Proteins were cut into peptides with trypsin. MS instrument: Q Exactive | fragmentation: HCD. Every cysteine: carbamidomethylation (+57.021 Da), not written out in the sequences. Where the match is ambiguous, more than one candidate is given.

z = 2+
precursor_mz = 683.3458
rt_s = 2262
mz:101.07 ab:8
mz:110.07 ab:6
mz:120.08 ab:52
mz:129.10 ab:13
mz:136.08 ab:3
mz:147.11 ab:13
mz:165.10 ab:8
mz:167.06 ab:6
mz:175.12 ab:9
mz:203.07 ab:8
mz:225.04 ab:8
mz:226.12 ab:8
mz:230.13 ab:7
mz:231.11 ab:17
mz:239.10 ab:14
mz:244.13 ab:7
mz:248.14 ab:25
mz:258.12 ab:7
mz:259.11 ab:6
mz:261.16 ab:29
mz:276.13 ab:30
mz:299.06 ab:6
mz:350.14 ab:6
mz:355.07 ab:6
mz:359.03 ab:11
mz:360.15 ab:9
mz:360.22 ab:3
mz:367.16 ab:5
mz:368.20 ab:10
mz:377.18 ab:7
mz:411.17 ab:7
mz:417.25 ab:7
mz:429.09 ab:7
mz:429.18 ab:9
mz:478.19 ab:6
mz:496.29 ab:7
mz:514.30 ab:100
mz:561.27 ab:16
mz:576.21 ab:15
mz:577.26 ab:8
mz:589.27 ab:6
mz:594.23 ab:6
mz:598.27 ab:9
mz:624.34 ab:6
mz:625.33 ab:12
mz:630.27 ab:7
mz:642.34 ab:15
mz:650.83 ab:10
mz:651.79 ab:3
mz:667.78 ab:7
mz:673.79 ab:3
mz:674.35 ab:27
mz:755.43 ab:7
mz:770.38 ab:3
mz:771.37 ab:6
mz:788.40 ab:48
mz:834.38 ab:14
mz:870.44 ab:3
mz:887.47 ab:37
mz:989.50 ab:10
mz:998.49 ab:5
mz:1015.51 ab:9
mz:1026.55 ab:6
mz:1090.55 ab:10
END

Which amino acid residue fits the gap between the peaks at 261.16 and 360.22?
A difference of 99.06 is observed; it matches valine (V), residue mass 99.07.

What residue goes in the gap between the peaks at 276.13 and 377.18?
The distance between the peaks is 101.05, which fits the residue mass of threonine (T), 101.05.

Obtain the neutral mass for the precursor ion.
1364.677 Da, from (m/z − 1.00728) × 2.

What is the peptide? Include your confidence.
QFTSM(+15.99)LQPGVNK
Confidence in the match: almost certain
Also possible: none

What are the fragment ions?
147.11 = y1, 261.16 = y2, 360.22 = y3, 417.25 = y4, 514.30 = y5, 755.43 = y7, 989.50 = y9, 1090.55 = y10, 276.13 = b2, 377.18 = b3, 129.10 = y1-H2O, 244.13 = y2-NH3, 625.33 = y6-NH3, 258.12 = b2-H2O, 259.11 = b2-NH3, 360.15 = b3-NH3, 594.23 = b5-NH3, 834.38 = b7-H2O, 101.07 = a1, 248.14 = a2, 226.12 = int QP, 120.08 = F immonium

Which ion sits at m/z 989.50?
m/z 989.50 is labelled y9, which refers to the last 9 residues (SMLQPGVNK), charge 1+.

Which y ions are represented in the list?
y1, y2, y3, y4, y5, y7, y9 and y10.

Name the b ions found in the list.
b2 and b3.

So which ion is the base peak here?
It is y5 at m/z 514.30: the last 5 residues (PGVNK), charge 1+.